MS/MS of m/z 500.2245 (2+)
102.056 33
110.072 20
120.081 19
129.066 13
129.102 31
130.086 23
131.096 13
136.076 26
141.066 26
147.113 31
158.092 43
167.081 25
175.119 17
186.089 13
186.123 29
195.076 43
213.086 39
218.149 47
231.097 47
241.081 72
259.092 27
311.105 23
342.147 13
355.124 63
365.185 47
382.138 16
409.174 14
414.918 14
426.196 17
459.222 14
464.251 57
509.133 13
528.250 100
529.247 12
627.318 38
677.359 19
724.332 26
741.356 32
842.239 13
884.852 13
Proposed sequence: EENVYM[+15.9949]AK
Conf.: 0.99
Modifications: oxidation on M6
Chemical formula: C42H66N10O16S
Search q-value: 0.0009
Neutral mass: 998.434 Da
Annotation:
102.056 a1
129.102 y1-18
130.086 y1-17
136.076 immonium Y
147.113 y1
218.149 y2
231.097 a2
241.081 b2-18
259.092 b2
311.105 internal-YM[+15.9949]
355.124 b3-18
365.185 y3
464.251 y4-64
528.250 y4
627.318 y5
677.359 y6-64
724.332 y6-17
741.356 y6

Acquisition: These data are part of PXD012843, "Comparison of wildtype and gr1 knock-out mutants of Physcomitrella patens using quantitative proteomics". Species: Physcomitrium patens. The study asks how loss of the plastid/mitochondrial glutathione reductase GR1 affects the moss proteome and redox balance. Wild-type background (redox sensor line) and gr1 knockout protonema were metabolically labelled with 15N and mixed, under low light or after 1 h of high light, with one label swap per light condition. The sample: material: protonema; treatment: high light; time: 1 h; mixed genotypes: wild type background (plastid roGFP2 sensor line) and gr1 knockout. Proteolysis was carried out with trypsin. Instrument: Q Exactive; fragmentation: HCD.